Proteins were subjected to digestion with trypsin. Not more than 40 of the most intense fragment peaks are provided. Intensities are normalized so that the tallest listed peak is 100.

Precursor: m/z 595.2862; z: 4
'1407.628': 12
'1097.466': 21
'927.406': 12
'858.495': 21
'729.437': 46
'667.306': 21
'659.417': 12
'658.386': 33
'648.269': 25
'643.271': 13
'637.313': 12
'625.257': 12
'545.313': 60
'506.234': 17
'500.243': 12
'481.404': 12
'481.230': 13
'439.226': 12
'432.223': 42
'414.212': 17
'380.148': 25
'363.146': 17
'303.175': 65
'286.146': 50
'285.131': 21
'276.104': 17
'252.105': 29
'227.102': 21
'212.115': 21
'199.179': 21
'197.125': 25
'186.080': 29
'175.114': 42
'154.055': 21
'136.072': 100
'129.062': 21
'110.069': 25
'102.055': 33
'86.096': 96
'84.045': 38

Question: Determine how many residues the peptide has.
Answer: The peptide has 20 residues.

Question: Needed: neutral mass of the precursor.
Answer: 2377.116 Da. Working: subtract the proton mass 1.00728 from the m/z, then multiply by 4.

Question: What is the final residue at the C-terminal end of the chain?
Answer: Arginine, i.e. R.

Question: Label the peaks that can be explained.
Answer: {"y1+": 175.114, "y2+": 303.175, "y3+": 432.223, "y4+": 545.313, "y5+": 658.386, "y6+": 729.437, "y7+": 858.495, "b4+": 414.212, "b8+": 927.406, "b12+": 1407.628, "y2-NH3+": 286.146, "b6-NH3+": 648.269, "b9-NH3++": 506.234, "b10-H2O+": 1097.466, "int SYE": 380.148, "immonium E-H2O": 84.045, "immonium L/I": 86.096, "immonium E": 102.055, "immonium H": 110.069}

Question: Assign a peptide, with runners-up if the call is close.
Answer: {"NAVENHFDTSYELEALLEQR": 0.99}